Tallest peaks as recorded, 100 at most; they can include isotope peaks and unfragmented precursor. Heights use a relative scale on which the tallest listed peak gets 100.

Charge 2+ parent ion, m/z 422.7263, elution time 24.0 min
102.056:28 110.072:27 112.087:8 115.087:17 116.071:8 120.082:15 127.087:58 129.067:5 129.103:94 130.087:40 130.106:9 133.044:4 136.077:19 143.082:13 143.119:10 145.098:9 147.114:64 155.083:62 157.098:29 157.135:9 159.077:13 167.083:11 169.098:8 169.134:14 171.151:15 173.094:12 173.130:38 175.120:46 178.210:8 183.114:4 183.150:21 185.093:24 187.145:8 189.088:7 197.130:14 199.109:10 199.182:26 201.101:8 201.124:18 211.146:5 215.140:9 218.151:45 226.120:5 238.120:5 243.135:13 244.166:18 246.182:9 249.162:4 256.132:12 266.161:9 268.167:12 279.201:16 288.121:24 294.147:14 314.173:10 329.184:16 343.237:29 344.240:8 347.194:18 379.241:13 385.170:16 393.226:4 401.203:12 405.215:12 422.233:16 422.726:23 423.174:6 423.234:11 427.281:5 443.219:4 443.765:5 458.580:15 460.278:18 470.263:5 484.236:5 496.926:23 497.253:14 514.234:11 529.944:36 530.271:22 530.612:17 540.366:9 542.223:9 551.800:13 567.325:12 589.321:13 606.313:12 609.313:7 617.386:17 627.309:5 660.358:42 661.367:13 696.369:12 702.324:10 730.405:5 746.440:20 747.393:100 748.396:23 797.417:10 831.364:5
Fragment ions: 102.06 = imm. E | 129.10 = y1-H2O | 130.09 = y1-NH3 | 130.11 = y1-H2O 13C | 147.11 = y1 | 157.10 = a2 | 167.08 = b2-H2O | 185.09 = b2 | 201.12 = y2-NH3 | 218.15 = y2 | 238.12 = b3-H2O | 256.13 = b3 | 288.12 = int. SAE | 314.17 = int. AEL | 329.18 = y3-H2O | 347.19 = y3 | 385.17 = b4 | 401.20 = int. SAEL | 422.73 = precursor^2 | 423.23 = precursor^2 13C | 443.22 = int. AELE | 460.28 = y4 | 589.32 = y5 | 627.31 = b6 | 660.36 = y6 | 661.37 = y6 13C | 747.39 = y7 | 748.40 = y7 13C
Best hit: PSAELEAK (confident)
Molecular formula: C36H61N9O14
Theoretical neutral mass: 843.4338 Da
Mass error: +5.0 ppm
Share of listed intensity explained: 42%
Precursor neutral mass: 843.438 Da
Stretches of unproven order: none

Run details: Spectra were recorded on Orbitrap Fusion ETD using HCD fragmentation. Origin: chemical peptide synthesis.